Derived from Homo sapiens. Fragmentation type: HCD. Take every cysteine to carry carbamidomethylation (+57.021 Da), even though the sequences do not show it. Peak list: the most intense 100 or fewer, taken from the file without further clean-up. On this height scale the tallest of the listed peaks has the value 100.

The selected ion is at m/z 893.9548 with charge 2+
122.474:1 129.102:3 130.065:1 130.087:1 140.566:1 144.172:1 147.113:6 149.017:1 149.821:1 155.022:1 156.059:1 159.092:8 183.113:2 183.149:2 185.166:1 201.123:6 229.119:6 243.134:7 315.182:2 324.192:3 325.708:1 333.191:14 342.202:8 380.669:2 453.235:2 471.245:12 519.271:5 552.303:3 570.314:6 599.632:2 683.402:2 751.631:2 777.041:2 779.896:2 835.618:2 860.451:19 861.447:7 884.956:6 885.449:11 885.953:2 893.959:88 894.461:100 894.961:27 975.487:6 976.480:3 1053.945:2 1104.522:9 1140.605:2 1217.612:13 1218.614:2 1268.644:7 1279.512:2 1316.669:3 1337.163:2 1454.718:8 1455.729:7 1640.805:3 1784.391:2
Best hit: EVLEVLEDGRQWWK
Conf.: probable, 90%
Other possibilities: none found
PTMs: none | Chemical formula: C82H123N21O24 | Theoretical neutral mass: 1785.9050 Da | Explained intensity: 92% | Backbone bonds with an ion: 10 of 13 | Taxon: Homo sapiens | Stretches of unproven order: E1-V2, G9-Q11
Ion assignments: 147.113 [y1] | 333.191 [y2] | 519.271 [y3] | 860.451 [y6] | 975.487 [y7] | 1104.522 [y8] | 1217.612 [y9] | 1316.669 [y10] | 779.896 [y12²⁺] | 229.119 [b2] | 342.202 [b3] | 471.245 [b4] | 570.314 [b5] | 683.402 [b6] | 1268.644 [b11] | 1454.718 [b12] | 1640.805 [b13] | 129.102 [y1-H2O] | 130.087 [y1-NH3] | 315.182 [y2-H2O] | 324.192 [b3-H2O] | 453.235 [b4-H2O] | 552.303 [b5-H2O] | 201.123 [a2] | 884.956 [prec-H2O²⁺] | 885.449 [prec-NH3²⁺] | 893.959 [prec²⁺] | 243.134 [int LE] | 159.092 [imm W] | 861.447 [y6 iso1] | 885.953 [prec-NH3²⁺ iso1] | 894.461 [prec²⁺ iso1] | 894.961 [prec²⁺ iso2] | 1218.614 [y9 iso1] | 1455.729 [b12 iso1]